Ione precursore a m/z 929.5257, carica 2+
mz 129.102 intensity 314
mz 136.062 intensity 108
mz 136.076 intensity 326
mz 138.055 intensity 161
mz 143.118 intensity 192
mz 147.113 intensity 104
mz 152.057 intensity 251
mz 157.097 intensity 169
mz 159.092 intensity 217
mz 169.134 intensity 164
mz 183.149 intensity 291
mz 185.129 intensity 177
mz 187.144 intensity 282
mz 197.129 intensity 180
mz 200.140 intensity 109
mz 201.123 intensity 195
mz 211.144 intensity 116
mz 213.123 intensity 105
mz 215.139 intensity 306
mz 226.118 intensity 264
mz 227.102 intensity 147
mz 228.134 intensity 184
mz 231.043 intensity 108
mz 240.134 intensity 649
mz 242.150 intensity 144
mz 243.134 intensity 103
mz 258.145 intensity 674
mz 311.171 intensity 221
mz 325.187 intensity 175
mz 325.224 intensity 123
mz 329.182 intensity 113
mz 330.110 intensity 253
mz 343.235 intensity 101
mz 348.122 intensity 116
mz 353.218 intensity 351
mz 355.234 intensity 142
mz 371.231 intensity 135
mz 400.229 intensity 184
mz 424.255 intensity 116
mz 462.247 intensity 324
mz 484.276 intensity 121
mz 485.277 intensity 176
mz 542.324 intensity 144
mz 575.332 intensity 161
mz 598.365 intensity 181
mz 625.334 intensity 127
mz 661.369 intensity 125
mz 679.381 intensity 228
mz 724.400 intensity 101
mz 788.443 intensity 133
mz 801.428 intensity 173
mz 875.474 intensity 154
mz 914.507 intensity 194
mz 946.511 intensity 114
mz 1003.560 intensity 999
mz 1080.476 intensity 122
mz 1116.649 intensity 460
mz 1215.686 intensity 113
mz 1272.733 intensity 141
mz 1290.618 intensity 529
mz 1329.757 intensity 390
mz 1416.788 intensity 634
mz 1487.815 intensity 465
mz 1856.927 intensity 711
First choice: GVTIASGGVLPNIHPELLA, probability 99%
Chemical formula: C84H140N22O25 | Mass error: +0.5 ppm | Species: Mus musculus | Precursor neutral mass: 1857.037 Da | Termini: one end was not made by the enzyme
Labelled peaks: y9+ 1003.560 | b3+ 258.145 | b3-H2O+ 240.134 | y14+ 1416.788 | y15+ 1487.815 | y10+ 1116.649 | y13+ 1329.757 | b4-H2O+ 353.218 | int. PNIH 462.247 | a2+ 129.102 | int. TI 215.139 | int. LP-CO 183.149 | int. TI-CO 187.144 | y6+ 679.381 | int. VT 201.123 | int. NI 228.134 | int. TI-H2O 197.129 | y2-H2O+ 185.129 | int. LPN 325.187 | b2+ 157.097 | int. PE 227.102 | y5+ 542.324 | y12+ 1272.733 | b4+ 371.231 | b8-H2O+ 625.334 | y6-H2O+ 661.369 | int. LP 211.144 | b5-H2O+ 424.255 | int. IASG 329.182 | int. NI-CO 200.140 | int. EL 243.134 | a4+ 343.235 | b9-H2O+ 724.400

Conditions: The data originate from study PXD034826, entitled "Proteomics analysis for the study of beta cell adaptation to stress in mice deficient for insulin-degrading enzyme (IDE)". Sample source (organism): Mus musculus. Experimental condition: strain: NOD; material: pancreatic islets. The protease used was trypsin. Acquisition instrument: timsTOF. Fragment peaks have been charge-reduced to 1+ wherever their charge could be determined.